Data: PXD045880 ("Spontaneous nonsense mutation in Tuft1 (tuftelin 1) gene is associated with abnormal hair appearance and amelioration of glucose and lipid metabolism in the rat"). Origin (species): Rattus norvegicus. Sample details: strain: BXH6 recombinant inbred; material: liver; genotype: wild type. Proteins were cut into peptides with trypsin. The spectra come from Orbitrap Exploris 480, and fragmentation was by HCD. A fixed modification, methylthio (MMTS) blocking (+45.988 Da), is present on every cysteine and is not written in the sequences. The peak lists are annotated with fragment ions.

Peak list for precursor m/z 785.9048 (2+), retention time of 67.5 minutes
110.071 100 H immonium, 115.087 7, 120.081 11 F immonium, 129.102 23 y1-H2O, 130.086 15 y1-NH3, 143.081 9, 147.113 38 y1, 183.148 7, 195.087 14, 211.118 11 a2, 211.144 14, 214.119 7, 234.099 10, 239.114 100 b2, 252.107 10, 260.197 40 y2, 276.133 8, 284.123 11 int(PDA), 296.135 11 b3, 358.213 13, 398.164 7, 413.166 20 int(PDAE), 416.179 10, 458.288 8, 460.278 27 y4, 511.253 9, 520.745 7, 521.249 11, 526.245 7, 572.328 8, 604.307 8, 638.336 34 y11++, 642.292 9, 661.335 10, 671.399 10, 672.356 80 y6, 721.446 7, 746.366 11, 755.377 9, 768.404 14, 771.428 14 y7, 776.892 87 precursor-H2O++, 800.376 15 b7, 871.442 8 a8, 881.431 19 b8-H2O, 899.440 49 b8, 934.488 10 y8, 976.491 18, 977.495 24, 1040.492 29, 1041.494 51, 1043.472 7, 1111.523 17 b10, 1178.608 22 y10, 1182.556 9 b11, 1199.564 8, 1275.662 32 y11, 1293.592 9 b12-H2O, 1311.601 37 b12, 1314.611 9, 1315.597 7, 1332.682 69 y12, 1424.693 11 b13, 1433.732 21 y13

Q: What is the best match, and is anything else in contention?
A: HTGPPFYVPDAELK [near certain, 99%]

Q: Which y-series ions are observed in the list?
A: y1, y2, y4, y6, y7, y8, y10, y11, y12 and y13.

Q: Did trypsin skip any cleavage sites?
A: No missed cleavages.